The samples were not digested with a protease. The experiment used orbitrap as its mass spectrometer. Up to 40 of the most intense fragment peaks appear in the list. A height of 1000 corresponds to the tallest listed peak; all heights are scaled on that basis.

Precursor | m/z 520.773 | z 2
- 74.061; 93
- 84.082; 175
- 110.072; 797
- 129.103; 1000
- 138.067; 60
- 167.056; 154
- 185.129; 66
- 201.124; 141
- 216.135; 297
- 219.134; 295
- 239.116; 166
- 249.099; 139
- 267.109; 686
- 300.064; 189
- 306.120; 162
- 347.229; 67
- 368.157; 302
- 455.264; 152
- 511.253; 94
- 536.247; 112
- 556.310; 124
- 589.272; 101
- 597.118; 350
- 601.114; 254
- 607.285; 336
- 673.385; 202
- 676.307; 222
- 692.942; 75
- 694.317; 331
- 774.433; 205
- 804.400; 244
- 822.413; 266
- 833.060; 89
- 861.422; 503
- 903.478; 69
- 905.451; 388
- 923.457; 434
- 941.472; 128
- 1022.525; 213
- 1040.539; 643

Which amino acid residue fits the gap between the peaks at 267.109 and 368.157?
The distance between the peaks is 101.048, which fits the residue mass of threonine (T), 101.048.

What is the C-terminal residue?
V (valine).

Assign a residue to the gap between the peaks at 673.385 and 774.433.
Observed difference: 101.048. Matching residue: threonine (T). Residue mass: 101.048.

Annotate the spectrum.
mz,ion
74.061,immonium T
84.082,immonium K-NH3
110.072,immonium H
201.124,y2-H2O
216.135,internal SK
219.134,y2
239.116,a2
249.099,b2-H2O
267.109,b2
347.229,y3
368.157,b3
455.264,internal PAASK
536.247,b5
556.310,internal PAASKT
589.272,b6-H2O
607.285,b6
673.385,y7
676.307,b7-H2O
694.317,b7
774.433,y8
804.400,b8-H2O
822.413,b8
903.478,y9
905.451,b9-H2O
923.457,b9
1040.539,parent

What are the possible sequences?
1) HETPAASKTV, confident, 99%

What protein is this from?
BTB/POZ domain-containing protein 1 (BTBD1, Q9H0C5), residues 446 to 455.